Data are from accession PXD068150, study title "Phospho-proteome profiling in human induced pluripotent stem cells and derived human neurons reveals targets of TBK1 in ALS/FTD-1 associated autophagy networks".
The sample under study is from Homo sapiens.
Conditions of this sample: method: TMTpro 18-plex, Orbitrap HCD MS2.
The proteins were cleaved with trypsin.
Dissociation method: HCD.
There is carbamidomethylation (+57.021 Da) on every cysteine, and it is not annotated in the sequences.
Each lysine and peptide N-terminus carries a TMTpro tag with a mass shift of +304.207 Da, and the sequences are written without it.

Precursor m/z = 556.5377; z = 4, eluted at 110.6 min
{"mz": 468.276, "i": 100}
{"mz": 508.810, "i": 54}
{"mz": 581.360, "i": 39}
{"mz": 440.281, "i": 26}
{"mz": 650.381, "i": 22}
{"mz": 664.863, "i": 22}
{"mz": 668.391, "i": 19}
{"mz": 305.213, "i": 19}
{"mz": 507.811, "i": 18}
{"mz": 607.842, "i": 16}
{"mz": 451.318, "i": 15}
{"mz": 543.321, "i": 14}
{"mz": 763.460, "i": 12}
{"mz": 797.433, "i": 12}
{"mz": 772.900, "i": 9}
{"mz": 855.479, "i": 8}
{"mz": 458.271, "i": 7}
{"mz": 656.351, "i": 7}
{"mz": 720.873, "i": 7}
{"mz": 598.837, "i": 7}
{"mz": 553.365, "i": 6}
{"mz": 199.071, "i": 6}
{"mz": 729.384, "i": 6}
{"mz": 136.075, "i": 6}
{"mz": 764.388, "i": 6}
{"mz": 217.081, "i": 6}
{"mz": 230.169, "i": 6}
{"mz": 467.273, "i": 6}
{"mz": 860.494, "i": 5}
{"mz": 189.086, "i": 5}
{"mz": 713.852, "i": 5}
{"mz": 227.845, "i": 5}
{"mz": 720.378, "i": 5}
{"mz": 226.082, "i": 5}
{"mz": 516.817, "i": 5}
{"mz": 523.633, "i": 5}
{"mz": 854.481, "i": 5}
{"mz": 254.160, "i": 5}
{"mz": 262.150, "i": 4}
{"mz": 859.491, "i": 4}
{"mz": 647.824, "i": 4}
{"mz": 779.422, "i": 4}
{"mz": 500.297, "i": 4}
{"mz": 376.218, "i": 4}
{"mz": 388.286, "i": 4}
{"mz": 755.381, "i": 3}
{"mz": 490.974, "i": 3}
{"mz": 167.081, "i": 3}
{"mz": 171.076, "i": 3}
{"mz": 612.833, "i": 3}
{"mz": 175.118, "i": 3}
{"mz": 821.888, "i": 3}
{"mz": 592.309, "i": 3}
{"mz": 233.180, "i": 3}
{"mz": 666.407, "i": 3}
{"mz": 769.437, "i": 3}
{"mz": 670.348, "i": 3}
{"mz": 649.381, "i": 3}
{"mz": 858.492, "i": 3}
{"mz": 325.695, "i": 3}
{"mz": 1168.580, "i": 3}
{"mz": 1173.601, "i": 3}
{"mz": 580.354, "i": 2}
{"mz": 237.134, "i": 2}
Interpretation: YISENES[Phospho]PRPSQK
Match probability: 99%
Monoisotopic mass: 2222.1230 Da | Mass error: -0.6 ppm | Share of listed intensity explained: 74% | Protein: Ubiquitin carboxyl-terminal hydrolase 1 (USP1, O94782) | Residues: 321-333 | Residues whose order the peaks leave open: N5-E6, P8-R9, S11-Q12
Identified fragments: Imm-Y = 136.075, internal SE-CO = 189.086, internal SE-H2O = 199.071, internal SE = 217.081, internal PR = 254.160, cleaved tag = 305.213, a(1)+ = 440.281, y(1)+ = 451.318, b(1)+ = 468.276, y(6)-NH3++ = 500.297, y(6)++ = 508.810, y(7)-H3PO4++ = 543.321, a(2)+ = 553.365, b(2)+ = 581.360, y(7)++ = 592.309, y(8)-H3PO4++ = 607.842, y(8)-H2O++ = 647.824, y(3)-NH3+ = 649.381, b(3)-H2O+ = 650.381, y(9)-H3PO4++ = 664.863, y(3)+ = 666.407, b(3)+ = 668.391, y(9)++ = 713.852, y(10)-H3PO4++ = 729.384, y(4)+ = 763.460, a(4)+ = 769.437, y(11)-H3PO4++ = 772.900, b(4)-H2O+ = 779.422, b(4)+ = 797.433, y(11)++ = 821.888